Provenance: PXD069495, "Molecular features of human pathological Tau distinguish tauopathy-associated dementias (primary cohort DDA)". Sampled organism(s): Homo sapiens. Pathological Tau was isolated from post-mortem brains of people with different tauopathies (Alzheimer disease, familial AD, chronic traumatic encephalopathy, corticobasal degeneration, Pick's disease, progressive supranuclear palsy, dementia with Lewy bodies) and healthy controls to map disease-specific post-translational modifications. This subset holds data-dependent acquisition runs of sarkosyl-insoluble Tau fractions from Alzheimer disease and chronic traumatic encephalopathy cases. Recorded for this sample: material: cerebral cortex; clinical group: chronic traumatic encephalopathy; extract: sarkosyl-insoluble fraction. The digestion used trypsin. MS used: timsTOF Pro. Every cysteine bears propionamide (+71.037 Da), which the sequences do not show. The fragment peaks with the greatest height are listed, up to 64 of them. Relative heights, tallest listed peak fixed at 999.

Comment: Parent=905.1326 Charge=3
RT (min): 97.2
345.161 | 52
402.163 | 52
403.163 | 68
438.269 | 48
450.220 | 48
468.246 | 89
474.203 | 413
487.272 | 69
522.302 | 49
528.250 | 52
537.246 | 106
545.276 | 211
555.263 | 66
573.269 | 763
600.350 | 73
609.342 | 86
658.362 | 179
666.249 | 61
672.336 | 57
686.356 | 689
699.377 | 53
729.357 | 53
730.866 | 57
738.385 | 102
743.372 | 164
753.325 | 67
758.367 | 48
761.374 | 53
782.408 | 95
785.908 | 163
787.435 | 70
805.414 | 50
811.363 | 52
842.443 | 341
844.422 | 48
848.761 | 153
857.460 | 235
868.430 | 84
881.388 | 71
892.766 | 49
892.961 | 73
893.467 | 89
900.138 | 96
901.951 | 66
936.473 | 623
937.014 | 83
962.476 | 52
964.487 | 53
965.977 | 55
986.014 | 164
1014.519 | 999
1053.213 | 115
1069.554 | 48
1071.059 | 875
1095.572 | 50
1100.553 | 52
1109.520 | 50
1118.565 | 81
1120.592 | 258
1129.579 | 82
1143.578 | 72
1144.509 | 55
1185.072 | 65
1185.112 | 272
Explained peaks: 345.161 b3; 403.163 internal-CEV; 474.203 b4; 545.276 a5; 555.263 b5-H2O; 573.269 b5; 600.350 y5; 658.362 a6; 686.356 b6; 743.372 b7; 785.908 y13²⁺; 842.443 b8; 857.460 y7; 892.961 y15²⁺; 893.467 y15²⁺ 13C; 936.473 y16²⁺; 964.487 b18²⁺; 986.014 y17²⁺; 1014.519 y18²⁺; 1071.059 y19²⁺; 1120.592 y20²⁺; 1143.578 b11; 1185.112 y21²⁺
Assignment: LGCEVLGVSVDSQFTHLAWINTPR, 0.90
Modifications: only the fixed ones | Precursor mass error: +2.4 ppm | Share of listed intensity explained: 71% | Source protein: Peroxiredoxin-2 (PRDX2, P32119) | Location: 68-91 | Order not shown by the fragments: L1-C3, V10-D11, S12-L17, I20-R24